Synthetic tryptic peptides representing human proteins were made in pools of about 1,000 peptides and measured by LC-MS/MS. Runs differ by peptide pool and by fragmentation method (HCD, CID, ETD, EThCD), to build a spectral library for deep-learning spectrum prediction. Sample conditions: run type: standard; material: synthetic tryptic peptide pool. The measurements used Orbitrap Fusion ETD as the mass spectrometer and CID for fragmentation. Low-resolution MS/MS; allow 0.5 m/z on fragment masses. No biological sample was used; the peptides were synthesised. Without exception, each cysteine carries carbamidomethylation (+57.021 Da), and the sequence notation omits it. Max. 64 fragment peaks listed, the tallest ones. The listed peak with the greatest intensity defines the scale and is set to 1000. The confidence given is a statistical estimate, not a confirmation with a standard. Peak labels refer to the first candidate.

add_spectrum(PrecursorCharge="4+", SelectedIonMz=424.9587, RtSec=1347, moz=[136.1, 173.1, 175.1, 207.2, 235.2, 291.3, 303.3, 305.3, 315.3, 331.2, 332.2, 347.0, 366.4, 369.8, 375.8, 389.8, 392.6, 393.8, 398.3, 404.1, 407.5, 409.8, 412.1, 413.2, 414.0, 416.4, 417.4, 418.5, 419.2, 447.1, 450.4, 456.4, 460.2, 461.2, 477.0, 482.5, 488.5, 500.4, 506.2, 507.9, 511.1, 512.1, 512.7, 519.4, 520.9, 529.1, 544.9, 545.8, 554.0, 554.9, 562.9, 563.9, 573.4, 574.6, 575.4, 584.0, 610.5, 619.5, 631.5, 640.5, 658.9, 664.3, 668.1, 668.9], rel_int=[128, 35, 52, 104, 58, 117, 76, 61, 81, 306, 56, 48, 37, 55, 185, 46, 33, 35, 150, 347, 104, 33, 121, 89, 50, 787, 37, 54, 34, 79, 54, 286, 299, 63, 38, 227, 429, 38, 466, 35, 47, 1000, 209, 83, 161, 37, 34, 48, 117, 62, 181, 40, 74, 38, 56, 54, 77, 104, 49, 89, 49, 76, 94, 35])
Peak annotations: y1 = 175.1, y3 = 331.2, y4 = 460.2, y5 = 573.4, y9 2+ = 520.9, y11 2+ = 668.1, y12 3+ = 488.5, y13 3+ = 512.1, b2 = 235.2, b8 2+ = 519.4, b9 2+ = 562.9, b9 3+ = 375.8, b10 2+ = 619.5, b9-H2O 2+ = 554.0, a2 = 207.2, y8 2+ or b11 3+ = 456.4, Y immonium = 136.1, y4 isotope = 461.2
What it could be:
#1 YAKYMENHSIEGVR, 99%
Theoretical neutral mass: 1695.8039 Da
Intensity explained: 46%
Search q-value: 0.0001
Observed mass: 1695.806 Da